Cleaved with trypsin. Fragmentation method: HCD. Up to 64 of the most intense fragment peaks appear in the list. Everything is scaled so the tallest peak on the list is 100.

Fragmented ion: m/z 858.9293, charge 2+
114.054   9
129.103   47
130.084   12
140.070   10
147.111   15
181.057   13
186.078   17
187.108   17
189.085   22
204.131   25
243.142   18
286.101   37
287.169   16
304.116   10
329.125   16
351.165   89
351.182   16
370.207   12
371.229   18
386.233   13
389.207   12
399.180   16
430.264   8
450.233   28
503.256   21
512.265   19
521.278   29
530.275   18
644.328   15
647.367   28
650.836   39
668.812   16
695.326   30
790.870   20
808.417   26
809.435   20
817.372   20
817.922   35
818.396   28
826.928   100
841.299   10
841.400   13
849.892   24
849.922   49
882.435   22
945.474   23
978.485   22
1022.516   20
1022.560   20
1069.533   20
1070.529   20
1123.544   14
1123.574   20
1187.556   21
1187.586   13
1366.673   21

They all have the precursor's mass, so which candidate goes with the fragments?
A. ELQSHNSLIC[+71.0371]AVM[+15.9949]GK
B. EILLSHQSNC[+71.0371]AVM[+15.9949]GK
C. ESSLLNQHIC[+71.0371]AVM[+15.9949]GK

ESSLLNQHIC[+71.0371]AVM[+15.9949]GK, option C. Matched b and y fragment ions: 9 for A, 8 for B and 15 for C.

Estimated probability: 90%
Annotation: y1-H2O at 129.103; y1-NH3 at 130.084; y1 at 147.111; y2-NH3 at 187.108; a2 at 189.085; y2 at 204.131; b3-H2O at 286.101; y3-CH4SO at 287.169; b3 at 304.116; y3 at 351.165; b4-H2O at 399.180; y4 at 450.233; b9-NH3++ at 503.256; b5-H2O at 512.265; y5 at 521.278; b5 at 530.275; b6 at 644.328; y11++ at 650.836; y6 at 695.326; y7 at 808.417; p-H2O++ at 849.922; y8 at 945.474; b9 at 1022.516; y10 at 1187.556; b12 at 1366.673